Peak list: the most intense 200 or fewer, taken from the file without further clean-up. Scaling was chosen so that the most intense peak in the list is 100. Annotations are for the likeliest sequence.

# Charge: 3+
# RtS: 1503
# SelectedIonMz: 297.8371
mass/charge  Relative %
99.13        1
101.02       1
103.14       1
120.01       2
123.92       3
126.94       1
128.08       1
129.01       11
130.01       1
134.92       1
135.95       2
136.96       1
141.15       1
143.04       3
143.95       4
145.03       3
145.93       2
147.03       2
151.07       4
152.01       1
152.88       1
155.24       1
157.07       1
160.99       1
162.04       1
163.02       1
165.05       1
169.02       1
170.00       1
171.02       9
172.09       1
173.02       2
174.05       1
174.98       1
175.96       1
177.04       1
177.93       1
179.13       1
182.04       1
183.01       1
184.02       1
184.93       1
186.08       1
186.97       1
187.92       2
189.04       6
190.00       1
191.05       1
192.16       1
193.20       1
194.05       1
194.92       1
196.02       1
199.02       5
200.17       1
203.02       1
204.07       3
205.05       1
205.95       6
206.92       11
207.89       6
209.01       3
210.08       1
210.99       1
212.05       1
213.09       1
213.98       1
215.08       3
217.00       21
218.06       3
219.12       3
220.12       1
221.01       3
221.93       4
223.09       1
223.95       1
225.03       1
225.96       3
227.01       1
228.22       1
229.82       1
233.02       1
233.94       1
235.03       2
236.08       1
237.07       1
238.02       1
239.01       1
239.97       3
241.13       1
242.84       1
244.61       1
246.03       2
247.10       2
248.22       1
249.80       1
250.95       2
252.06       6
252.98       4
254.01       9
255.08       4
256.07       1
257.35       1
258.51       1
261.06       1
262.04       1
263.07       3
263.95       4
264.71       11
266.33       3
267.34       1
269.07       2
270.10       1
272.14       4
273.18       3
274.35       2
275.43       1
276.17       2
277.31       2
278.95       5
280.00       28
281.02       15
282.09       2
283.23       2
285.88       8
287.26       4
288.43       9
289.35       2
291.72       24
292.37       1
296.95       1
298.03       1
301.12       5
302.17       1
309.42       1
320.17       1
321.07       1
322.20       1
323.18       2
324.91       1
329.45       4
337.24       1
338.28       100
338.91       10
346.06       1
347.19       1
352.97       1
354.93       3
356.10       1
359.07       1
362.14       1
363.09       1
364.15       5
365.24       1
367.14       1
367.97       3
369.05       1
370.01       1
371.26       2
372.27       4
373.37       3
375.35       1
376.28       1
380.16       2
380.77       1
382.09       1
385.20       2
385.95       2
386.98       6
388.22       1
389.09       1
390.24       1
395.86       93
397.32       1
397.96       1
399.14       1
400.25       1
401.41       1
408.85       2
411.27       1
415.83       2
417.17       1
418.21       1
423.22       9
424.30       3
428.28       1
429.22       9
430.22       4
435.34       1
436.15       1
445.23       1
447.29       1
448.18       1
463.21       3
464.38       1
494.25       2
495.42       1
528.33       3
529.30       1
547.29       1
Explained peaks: y6++ 338.28, y7++ 395.86, b2 217.00, y1-H2O 129.01, y5++ 264.71, y4 429.22, y3 301.12, y5 528.33, b4 463.21, y2 204.07, imm(F) 120.01, y1 147.03, y5 isotope 529.30, b4 isotope 464.38
Proposed sequence: TDFVKPGK
Conf.: confident, 99%
Precursor mass error: +3.7 ppm; Backbone bonds with an ion: 7 of 7; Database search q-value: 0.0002; Neutral mass: 890.489 Da; Order taken from the database: none

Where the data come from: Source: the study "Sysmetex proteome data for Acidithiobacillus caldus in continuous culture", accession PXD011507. Sample from Acidithiobacillus caldus. Protein digestion was performed with trypsin. Setup: LTQ Orbitrap Elite, CID. Fragment tolerance: 0.5 m/z.